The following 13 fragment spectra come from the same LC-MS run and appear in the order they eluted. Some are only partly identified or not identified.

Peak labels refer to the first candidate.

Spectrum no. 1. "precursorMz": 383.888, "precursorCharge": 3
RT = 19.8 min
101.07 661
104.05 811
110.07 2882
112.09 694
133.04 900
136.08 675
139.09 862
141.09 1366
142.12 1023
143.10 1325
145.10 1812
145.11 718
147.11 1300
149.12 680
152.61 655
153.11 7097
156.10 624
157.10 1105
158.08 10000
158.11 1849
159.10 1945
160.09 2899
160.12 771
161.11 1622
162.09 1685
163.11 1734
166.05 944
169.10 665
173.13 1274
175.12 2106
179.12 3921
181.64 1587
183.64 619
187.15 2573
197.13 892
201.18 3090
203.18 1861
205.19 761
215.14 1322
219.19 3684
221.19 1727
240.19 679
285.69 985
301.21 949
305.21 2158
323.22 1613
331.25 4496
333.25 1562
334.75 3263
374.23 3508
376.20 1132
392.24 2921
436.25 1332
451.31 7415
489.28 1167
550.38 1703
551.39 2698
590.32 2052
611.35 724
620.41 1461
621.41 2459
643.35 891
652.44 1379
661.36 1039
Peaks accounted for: y1 175.12 | y3 376.20 | y4 489.28 | y5 590.32 | y6 661.36 | b1 392.24 | y6-18 643.35 | immonium R-17 112.09
Best candidate: (+304.21)-SPATLNSR
ID confidence: good, 90%

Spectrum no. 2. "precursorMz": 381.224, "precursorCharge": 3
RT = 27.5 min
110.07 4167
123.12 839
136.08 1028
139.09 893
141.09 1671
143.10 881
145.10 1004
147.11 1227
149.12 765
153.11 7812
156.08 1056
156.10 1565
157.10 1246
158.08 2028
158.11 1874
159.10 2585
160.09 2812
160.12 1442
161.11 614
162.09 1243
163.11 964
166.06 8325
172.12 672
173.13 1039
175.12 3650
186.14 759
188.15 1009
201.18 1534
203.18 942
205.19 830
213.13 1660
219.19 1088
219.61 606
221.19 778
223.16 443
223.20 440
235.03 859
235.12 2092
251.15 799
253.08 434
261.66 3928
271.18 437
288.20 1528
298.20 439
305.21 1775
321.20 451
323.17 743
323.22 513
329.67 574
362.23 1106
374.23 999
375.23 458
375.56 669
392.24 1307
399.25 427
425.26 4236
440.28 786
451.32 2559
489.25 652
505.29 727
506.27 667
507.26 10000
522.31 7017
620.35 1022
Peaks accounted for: y1 175.12 | y2 288.20 | y3 425.26 | y3^2 213.13 | y4 522.31 | y4^2 261.66 | b3 620.35 | y2-17 271.18 | y4-17 505.29 | immonium H 110.07
Best candidate: (+304.21)-SDLPHLR
ID confidence: firm, 99%

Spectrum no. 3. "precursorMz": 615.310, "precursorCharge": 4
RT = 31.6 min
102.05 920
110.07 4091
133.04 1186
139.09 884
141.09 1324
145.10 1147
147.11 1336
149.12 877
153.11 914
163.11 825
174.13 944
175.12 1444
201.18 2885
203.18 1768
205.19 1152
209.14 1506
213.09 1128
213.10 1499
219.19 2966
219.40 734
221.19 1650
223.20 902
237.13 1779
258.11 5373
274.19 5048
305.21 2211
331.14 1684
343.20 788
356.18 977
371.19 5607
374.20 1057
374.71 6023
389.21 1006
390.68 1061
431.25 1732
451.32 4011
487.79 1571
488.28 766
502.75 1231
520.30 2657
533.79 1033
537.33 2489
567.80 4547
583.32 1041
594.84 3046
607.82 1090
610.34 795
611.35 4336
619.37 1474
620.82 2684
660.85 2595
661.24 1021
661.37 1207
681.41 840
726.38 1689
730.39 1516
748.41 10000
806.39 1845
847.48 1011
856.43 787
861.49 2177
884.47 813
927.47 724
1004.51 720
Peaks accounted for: y1 175.12 | y2 274.19 | y3 389.21 | y4 488.28 | y6 730.39 | b2 237.13 | b6^2 331.14 | b8^2 620.82 | b3-18 356.18 | a2 209.14 | immonium E 102.05 | immonium H 110.07
Best candidate: HVHDGDFK(+304.21)PDFENQVDVR
ID confidence: firm, 99%

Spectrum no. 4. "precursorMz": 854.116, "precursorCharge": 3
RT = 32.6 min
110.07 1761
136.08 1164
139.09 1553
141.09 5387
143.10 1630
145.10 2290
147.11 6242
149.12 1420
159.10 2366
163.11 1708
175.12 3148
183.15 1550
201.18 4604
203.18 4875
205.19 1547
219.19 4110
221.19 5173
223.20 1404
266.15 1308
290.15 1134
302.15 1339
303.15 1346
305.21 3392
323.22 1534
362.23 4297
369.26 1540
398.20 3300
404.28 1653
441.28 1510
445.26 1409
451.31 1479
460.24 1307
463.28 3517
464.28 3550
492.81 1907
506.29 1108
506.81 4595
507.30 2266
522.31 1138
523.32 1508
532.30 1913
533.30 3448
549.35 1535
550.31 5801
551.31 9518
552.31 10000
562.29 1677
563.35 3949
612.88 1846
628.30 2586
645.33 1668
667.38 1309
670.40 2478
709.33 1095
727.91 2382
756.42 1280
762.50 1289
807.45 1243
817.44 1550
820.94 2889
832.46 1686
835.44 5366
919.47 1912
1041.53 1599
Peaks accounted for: y1 175.12 | y6 562.29 | y7 709.33 | y9 919.47 | y9^2 460.24 | b1^2 369.26 | b3^2 441.28 | b4^2 506.81 | b5^2 563.35 | b6^2 612.88 | b7^2 670.40 | b8^2 727.91 | b9^2 756.42 | b10^2 820.94 | y7-64 645.33 | y11-64 1041.53
Best candidate: (+304.21)-K(+304.21)GSMIVDDGEPIM(+15.99)GSSVGR isolated at M+1
ID confidence: good, 95%

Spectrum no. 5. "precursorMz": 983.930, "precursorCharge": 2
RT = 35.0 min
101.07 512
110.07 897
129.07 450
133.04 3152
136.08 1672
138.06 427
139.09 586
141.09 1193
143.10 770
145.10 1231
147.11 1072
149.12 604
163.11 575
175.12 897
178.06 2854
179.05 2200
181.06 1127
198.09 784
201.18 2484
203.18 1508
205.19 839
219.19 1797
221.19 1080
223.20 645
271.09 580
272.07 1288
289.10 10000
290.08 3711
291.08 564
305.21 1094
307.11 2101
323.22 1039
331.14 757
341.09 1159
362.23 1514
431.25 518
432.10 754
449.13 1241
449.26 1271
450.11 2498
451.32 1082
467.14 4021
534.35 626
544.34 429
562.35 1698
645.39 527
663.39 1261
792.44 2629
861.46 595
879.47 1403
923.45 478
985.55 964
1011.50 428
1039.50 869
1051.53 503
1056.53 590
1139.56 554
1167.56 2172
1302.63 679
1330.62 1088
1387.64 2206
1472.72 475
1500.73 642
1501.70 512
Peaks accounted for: y1 179.05 | y2 307.11 | y3 467.14 | b1 362.23 | b2 449.26 | b3 562.35 | b4 663.39 | b5 792.44 | b6 879.47 | b7 1039.50 | b8 1167.56 | b9 1330.62 | b10 1387.64 | b11 1500.73 | y2-18 289.10 | y2-17 290.08 | y3-18 449.13 | y3-17 450.11 | b2-18 431.25 | b3-18 544.34 | b4-18 645.39 | b6-18 861.46 | a3 534.35 | a7 1011.50 | a8 1139.56 | a9 1302.63 | a11 1472.72 | int(GIC(+57.02)) 331.14 | immonium Q 101.07 | immonium C(cam) 133.04 | immonium Y 136.08
Best candidate: (+304.21)-GSLTESC(+57.02)QYGIC(+57.02)QC(+57.02)
ID confidence: firm, 99%

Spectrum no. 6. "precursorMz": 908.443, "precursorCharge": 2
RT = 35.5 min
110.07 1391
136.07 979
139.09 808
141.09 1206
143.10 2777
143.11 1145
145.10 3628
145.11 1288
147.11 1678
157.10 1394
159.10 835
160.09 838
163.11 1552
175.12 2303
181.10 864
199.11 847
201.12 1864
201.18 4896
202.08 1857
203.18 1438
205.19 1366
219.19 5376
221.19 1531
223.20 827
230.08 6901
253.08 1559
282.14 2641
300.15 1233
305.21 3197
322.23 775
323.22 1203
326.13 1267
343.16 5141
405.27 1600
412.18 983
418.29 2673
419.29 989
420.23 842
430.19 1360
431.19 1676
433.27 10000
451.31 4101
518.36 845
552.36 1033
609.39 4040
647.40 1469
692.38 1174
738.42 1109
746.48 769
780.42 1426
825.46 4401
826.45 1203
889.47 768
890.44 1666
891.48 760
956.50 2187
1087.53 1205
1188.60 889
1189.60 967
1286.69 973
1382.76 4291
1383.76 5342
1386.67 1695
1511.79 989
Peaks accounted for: y1 451.31 | y2 552.36 | y3 609.39 | y4 738.42 | y5 825.46 | y6 956.50 | y7 1087.53 | y8 1188.60 | y10 1386.67 | b2 230.08 | b3 343.16 | b4 430.19 | b3-17 326.13 | b4-18 412.18 | a2 202.08 | int(PTT-18) 282.14 | int(PTT) 300.15 | int(PTTM) 431.19 | cleaved tag 305.21 | y8 M+1 1189.60
Best candidate: NDLSPTTMMSEGTK(+304.21)
ID confidence: firm, 99%

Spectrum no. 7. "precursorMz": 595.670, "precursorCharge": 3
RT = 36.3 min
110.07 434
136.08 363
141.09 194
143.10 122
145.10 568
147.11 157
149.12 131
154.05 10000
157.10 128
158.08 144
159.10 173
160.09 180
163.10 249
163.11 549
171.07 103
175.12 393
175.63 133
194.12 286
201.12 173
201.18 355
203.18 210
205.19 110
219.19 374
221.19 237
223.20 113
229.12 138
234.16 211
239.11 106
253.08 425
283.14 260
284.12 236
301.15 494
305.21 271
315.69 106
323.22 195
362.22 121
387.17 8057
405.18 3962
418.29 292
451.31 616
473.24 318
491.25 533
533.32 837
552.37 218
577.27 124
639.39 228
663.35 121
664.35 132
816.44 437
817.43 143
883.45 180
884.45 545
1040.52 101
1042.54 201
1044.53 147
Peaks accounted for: y1 451.31 | y2 552.37 | y3 639.39 | b1 418.29 | b2 533.32 | b5 816.44 | cleaved tag 305.21
Best candidate: (+304.21)-LDPADLDTSTK(+304.21) isolated at M+1
ID confidence: good, 85%

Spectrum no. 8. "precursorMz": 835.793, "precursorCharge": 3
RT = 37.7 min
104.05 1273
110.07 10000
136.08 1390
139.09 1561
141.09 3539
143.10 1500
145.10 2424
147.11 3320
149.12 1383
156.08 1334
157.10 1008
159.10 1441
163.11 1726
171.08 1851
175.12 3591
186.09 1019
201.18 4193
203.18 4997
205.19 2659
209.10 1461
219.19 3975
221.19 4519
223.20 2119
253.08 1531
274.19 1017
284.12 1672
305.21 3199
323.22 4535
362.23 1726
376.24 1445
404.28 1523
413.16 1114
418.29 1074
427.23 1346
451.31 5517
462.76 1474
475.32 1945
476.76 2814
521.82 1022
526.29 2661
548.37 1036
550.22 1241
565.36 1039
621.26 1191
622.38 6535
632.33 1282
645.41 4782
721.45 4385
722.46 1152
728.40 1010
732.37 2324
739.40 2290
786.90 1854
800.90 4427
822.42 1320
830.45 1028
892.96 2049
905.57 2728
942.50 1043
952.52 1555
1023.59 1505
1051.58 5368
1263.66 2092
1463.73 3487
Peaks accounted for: y1 451.31 | y2 565.36 | y3 622.38 | y4 721.45 | y6 905.57 | y7^2 521.82 | b3 739.40 | b4^2 427.23 | b5 952.52 | b5^2 476.76 | b6 1051.58 | b6^2 526.29 | b8 1263.66 | b8^2 632.33 | b10 1463.73 | b10^2 732.37 | b11^2 800.90 | b13^2 892.96 | b14^2 942.50 | a6 1023.59 | int(VG) 157.10 | int(HA) 209.10 | int(PDA) 284.12 | int(PDAE) 413.16 | int(PDAEHA) 621.26 | immonium H 110.07 | immonium Y 136.08
Best candidate: (+304.21)-RYDNVVPDAEHALVGNK(+304.21)
ID confidence: firm, 99%

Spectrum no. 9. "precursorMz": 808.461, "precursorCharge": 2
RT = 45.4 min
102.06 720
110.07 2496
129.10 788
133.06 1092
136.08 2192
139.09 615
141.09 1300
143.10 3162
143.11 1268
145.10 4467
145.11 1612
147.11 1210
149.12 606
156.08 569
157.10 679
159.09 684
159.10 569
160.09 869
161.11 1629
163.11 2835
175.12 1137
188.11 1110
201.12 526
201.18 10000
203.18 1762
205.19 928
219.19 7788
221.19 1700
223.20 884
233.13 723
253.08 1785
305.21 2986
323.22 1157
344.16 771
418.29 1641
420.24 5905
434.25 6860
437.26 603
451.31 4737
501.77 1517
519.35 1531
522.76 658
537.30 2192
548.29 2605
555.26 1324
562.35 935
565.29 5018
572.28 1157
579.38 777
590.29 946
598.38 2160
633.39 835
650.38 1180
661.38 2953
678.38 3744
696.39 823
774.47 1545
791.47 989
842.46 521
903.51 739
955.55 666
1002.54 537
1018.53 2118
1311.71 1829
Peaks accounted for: y1 451.31 | y2 598.38 | y4 842.46 | y5 955.55 | b1 420.24 | b2 548.29 | b3 661.38 | b4 774.47 | b5 903.51 | b6 1018.53 | y3-17 696.39 | a3 633.39 | immonium E 102.06
Best candidate: (+304.21)-DQLIEDFK(+304.21)
ID confidence: firm, 99%

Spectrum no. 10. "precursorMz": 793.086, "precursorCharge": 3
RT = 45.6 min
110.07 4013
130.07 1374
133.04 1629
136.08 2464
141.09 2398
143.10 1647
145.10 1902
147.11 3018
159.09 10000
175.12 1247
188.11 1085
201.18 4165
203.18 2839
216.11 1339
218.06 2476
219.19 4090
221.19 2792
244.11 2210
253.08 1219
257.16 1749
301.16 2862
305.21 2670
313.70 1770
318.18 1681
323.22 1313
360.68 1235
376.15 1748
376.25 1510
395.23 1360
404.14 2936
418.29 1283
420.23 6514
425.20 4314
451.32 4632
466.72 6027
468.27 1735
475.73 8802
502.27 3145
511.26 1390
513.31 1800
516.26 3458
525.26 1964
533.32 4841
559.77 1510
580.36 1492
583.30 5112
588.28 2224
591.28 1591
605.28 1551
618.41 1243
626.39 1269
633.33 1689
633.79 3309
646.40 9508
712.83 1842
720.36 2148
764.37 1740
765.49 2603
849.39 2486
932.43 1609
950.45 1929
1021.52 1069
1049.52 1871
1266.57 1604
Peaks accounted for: y1 451.32 | y2 580.36 | b1 376.25 | b2 513.31 | b2^2 257.16 | b3 626.39 | b3^2 313.70 | b4^2 395.23 | b6^2 502.27 | b8^2 633.33 | b10^2 764.37 | immonium H 110.07 | immonium Y 136.08
Best candidate: (+304.21)-AHLYVDFDFDAAQEK(+304.21)
ID confidence: firm, 99%

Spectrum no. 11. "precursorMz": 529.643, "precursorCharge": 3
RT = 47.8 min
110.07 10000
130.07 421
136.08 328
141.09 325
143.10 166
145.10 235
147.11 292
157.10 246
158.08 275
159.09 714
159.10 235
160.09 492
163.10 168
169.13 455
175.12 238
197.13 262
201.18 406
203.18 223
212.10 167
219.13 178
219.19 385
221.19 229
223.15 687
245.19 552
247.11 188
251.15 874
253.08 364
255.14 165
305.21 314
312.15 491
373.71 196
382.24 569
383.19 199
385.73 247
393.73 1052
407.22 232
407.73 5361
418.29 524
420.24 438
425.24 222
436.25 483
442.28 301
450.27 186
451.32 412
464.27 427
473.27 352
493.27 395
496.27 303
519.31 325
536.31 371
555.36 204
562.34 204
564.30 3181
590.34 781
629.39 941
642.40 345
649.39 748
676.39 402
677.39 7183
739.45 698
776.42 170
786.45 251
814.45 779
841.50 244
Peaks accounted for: y1 175.12 | y4 442.28 | y5 555.36 | y6 642.40 | y7 739.45 | b1 420.24 | b2 519.31 | b3 590.34 | b4 776.42 | y2-17 255.14 | a3 562.34 | immonium W 159.09
Best candidate: (+304.21)-DVAWAPSIGLPR isolated at M+1
ID confidence: good, 90%

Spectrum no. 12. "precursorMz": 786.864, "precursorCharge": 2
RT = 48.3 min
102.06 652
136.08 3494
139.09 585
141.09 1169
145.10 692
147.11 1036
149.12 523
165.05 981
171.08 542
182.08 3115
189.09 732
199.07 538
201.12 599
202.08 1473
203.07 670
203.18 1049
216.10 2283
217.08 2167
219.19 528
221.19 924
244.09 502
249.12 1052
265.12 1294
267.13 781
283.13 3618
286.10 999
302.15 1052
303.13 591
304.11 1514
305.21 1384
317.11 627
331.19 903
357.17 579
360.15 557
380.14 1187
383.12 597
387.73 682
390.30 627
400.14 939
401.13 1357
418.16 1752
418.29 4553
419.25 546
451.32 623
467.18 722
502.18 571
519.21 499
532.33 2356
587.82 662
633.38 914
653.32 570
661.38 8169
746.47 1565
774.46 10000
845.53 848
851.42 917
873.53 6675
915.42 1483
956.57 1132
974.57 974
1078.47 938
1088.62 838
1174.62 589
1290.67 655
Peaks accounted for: y2 267.13 | b1 419.25 | b3 653.32 | b5 915.42 | b6 1078.47 | y1-18 102.06 | y2-18 249.12 | b5-64 851.42 | immonium Y 136.08
Best candidate: (+304.21)-NSM(+15.99)FDYVEFT
ID confidence: tentative, 55%

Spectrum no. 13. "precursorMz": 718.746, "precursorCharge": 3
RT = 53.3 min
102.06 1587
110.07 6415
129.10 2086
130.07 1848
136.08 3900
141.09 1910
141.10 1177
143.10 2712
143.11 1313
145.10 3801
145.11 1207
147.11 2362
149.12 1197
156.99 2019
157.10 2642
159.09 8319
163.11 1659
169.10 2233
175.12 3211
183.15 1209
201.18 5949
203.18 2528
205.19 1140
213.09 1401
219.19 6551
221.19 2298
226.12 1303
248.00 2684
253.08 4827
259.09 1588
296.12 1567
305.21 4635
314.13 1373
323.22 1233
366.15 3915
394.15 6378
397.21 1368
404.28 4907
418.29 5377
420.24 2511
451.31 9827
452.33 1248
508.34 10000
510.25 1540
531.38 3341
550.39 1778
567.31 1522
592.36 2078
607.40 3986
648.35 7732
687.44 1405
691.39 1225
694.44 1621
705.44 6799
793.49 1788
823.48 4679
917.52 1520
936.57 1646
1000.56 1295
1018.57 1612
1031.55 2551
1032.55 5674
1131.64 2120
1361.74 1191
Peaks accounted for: y1 451.31 | y2 508.34 | y3 607.40 | y4 793.49 | b3 592.36 | b4 705.44 | b6 917.52 | b7 1018.57 | b8 1131.64 | b10 1361.74 | b7-18 1000.56 | int(PDT-18) 296.12 | int(PDT) 314.13 | immonium E 102.06 | immonium W 159.09 | cleaved tag 305.21
Best candidate: (+304.21)-SVTLPDTITEWVGK(+304.21)
ID confidence: firm, 99%

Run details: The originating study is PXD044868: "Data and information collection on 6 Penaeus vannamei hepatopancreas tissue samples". The specimen is from Penaeus vannamei. Experimental condition: material: hepatopancreas; treatment: white spot syndrome virus infection; time: 12 h post infection. The digestion used trypsin. The instrument was Q Exactive HF.